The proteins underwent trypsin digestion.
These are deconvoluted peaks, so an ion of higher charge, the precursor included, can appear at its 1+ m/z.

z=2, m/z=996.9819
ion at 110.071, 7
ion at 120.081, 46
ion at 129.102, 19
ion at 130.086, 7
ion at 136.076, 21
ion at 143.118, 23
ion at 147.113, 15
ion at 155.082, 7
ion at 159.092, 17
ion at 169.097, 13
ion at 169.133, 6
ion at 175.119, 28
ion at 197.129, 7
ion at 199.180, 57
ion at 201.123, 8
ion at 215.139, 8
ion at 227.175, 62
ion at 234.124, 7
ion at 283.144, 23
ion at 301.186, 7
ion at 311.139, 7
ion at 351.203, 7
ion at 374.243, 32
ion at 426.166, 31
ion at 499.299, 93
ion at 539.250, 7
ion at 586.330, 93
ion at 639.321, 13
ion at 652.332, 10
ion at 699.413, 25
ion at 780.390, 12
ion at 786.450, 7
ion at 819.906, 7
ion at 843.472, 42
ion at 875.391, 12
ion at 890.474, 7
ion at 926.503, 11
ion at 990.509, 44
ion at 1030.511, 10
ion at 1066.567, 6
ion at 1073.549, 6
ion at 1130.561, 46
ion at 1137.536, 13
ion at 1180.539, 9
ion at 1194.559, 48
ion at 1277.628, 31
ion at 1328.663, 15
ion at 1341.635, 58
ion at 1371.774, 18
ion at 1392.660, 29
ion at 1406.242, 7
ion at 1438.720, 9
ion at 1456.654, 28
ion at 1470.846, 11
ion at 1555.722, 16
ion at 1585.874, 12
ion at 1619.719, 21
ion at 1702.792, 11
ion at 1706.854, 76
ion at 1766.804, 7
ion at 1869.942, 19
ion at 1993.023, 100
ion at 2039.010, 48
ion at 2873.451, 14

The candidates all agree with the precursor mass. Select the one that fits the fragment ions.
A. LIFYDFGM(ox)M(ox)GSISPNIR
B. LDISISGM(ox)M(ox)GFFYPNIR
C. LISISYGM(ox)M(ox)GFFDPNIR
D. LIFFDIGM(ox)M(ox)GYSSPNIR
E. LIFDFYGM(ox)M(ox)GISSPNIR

Answer: A
A count of matched b and y ions gives 16 for A, 2 for B, 4 for C, 7 for D and 12 for E.

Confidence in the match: very high, 99%
Peak identities: y(1) (175.119) | y(4) (499.299) | y(5) (586.330) | y(6) (699.413) | y(7) (786.450) | y(8) (843.472) | y(9) (990.509) | y(10) (1137.536) | y(11) (1194.559) | y(12) (1341.635) | y(13) (1456.654) | y(14) (1619.719) | y(15) (1766.804) | b(2) (227.175) | b(3) (374.243) | b(5) (652.332) | y(9)-CH4SO (926.503) | y(11)-CH4SO (1130.561) | y(12)-CH4SO (1277.628) | y(13)-CH4SO (1392.660) | y(14)-CH4SO (1555.722) | y(15)-CH4SO (1702.792) | y(15)-NH3^2+ (875.391) | a(2) (199.180) | internal SI (201.123) | internal FY-CO (283.144) | internal FY (311.139) | internal FYD (426.166) | internal IFYD (539.250) | immonium F (120.081) | immonium Y (136.076)